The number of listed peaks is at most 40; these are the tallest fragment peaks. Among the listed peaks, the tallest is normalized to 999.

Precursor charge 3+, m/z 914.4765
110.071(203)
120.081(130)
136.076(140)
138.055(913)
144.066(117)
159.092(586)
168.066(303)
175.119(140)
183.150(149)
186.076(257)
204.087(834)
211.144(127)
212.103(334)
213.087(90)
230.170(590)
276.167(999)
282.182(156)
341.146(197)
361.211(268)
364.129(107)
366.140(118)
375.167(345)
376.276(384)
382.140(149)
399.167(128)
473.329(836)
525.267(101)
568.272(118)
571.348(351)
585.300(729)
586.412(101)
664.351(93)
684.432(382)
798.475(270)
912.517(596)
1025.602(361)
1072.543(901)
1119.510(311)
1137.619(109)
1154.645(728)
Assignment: (tmt)-MPIINNLEWETVPNYLPPDTR (very high)
Monoisotopic mass: 2740.4097 Da | Bonds covered: 11 of 20 | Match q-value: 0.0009 | From protein: rRNA methyltransferase 3, mitochondrial (MRM3, Q9HC36) | Protein positions: 263-283 | Neutral mass: 2740.408 Da | Residues the ladder does not order: P2-I3, W9-V12, P13-L16, P17-D19
Identified fragments: 136.076 imm Y, 159.092 imm W, 175.119 y1+, 183.150 PI-CO internal, 211.144 PI internal, 212.103 PN internal, 213.087 PD internal, 230.170 tag ion, 276.167 y2+, 361.211 b1+, 375.167 PNY internal, 568.272 y5-NH3+, 571.348 b3+, 585.300 y5+, 684.432 b4+, 798.475 b5+, 912.517 b6+, 1025.602 b7+, 1072.543 y9+, 1137.619 b8-NH3+, 1154.645 b8+

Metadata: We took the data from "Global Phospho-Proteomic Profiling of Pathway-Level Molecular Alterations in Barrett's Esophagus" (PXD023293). organism=Homo sapiens. Sample conditions: material: esophageal biopsy; multiplexed: Barrett's esophagus, paired adjacent normal and non-Barrett's control biopsies. Protein cleavage by trypsin. Instrument = Q Exactive HF-X. Note that fragments of known charge are reported as if singly charged.